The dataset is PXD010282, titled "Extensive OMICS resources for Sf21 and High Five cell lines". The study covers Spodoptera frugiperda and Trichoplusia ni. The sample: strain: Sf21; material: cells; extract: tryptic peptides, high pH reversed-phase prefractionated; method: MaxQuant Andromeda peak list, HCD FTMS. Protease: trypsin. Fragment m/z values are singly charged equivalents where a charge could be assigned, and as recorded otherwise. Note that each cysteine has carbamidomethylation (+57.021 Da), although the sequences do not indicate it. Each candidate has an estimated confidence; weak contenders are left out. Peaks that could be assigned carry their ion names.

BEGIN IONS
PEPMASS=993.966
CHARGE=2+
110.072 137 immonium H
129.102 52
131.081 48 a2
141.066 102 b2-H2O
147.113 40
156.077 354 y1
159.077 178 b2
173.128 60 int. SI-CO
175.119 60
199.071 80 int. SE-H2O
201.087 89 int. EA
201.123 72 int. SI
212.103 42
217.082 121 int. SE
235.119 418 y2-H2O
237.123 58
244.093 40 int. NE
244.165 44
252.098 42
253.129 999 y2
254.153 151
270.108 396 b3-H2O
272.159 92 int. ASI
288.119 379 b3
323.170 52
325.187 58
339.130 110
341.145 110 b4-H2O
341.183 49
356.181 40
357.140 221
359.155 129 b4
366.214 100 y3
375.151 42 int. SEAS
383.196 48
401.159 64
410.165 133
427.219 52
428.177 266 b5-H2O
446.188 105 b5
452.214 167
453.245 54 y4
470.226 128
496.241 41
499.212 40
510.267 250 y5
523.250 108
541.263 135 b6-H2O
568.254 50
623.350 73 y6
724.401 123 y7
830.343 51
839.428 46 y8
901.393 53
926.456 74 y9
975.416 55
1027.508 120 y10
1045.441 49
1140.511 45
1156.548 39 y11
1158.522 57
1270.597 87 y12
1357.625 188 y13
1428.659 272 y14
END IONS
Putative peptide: ASEASIASNETSDTLGSLPH 99%
Modifications: none | Formula: C81H131N23O35 | Share of listed intensity explained: 73% | Cleavages seen: 18 of 19 | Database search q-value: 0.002 | Peptide ends: one end was not made by the enzyme